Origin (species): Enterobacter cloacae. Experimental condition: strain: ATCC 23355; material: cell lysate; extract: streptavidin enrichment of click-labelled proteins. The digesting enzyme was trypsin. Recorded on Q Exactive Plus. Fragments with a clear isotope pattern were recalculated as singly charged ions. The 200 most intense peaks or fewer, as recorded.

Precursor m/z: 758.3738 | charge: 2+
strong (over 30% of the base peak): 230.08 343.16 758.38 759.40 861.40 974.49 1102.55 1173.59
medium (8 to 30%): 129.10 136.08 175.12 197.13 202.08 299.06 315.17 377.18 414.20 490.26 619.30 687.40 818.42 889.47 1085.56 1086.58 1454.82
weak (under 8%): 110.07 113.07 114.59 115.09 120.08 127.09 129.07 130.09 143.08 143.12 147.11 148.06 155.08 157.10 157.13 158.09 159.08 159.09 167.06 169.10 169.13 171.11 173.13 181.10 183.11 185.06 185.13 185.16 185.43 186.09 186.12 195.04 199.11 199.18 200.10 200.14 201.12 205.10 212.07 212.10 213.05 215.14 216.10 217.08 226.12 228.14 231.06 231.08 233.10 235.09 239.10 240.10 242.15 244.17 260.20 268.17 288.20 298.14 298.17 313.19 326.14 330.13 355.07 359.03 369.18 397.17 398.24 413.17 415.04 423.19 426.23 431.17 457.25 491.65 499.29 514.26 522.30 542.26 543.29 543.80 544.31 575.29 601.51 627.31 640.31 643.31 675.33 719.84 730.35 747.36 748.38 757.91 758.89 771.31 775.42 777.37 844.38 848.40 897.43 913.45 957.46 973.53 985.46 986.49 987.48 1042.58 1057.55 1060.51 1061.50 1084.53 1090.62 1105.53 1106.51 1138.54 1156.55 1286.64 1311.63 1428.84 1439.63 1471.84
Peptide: DNIAQLNQEISDR (0.99)
Modified residues: none
Elemental formula: C61H102N20O25
Precursor mass error: +0.4 ppm
Intensity explained: 55%
Bond coverage: 10 of 12
Observed mass: 1514.733 Da
Stretches of unproven order: D1-N2, S11-D12
Fragment assignments:
157.13: int IA-CO
158.09: y1-NH3
173.13: int IS-CO
175.12: y1
183.11: int IS-H2O
185.13: int IA
200.10: int AQ
200.14: int NI-CO
201.12: int IS
202.08: a2
212.07: b2-H2O
213.05: b2-NH3
228.14: int NI
230.08: b2
231.08: b2 isotope
242.15: int QL
313.19: int IAQ
315.17: a3
326.14: b3-NH3
343.16: b3
377.18: y3
397.17: b4-NH3
414.20: b4
490.26: y4
514.26: a5
542.26: b5
619.30: y5
747.36: y6
844.38: y7-NH3
861.40: y7
957.46: y8-NH3
974.49: y8
1084.53: y9-H2O
1102.55: y9
1156.55: y10-NH3
1173.59: y10